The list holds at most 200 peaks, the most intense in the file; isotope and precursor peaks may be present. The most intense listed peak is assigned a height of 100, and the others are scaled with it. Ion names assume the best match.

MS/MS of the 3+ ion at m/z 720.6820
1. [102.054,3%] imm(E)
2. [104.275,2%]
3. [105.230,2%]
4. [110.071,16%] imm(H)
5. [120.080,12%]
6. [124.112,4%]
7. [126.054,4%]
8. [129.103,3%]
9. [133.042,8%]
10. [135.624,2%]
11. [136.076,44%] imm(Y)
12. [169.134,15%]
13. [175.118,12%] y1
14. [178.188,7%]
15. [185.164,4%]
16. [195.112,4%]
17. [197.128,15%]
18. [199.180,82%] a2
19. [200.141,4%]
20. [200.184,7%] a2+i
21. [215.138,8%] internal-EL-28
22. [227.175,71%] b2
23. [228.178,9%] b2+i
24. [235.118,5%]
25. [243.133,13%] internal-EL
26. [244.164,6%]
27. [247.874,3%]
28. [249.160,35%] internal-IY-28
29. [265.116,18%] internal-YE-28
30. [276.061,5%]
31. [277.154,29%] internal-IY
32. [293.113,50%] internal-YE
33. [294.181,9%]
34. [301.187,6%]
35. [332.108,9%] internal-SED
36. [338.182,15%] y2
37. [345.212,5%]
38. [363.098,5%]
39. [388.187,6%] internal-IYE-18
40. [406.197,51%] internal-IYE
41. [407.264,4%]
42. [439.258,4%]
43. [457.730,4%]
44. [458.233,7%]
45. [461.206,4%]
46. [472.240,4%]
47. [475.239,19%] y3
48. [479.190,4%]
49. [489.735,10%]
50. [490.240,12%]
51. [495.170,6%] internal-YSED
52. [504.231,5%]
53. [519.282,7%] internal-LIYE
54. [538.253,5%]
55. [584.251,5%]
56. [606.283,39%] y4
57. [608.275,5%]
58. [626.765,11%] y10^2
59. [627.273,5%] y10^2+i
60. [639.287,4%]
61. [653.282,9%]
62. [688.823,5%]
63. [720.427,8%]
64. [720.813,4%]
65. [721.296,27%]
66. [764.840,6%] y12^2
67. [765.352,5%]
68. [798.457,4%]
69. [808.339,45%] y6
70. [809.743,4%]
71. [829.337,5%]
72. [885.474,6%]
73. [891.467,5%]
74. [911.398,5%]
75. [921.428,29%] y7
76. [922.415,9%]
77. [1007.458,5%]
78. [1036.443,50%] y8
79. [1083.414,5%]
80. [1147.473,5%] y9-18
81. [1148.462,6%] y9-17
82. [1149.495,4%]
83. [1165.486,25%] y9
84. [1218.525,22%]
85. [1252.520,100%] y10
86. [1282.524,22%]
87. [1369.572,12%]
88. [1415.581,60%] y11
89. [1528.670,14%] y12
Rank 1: ILIYELYSEDLSDMHYR - 0.99
Formula: C98H146N22O31S | Precursor mass error: -0.2 ppm | Cleavages seen: 12 of 16 | Residues the ladder does not order: I3-E5, S12-D13

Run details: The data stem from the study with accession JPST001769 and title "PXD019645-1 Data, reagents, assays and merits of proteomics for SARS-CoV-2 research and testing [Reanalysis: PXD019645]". Digest: trypsin. MS used: Orbitrap Fusion Lumos.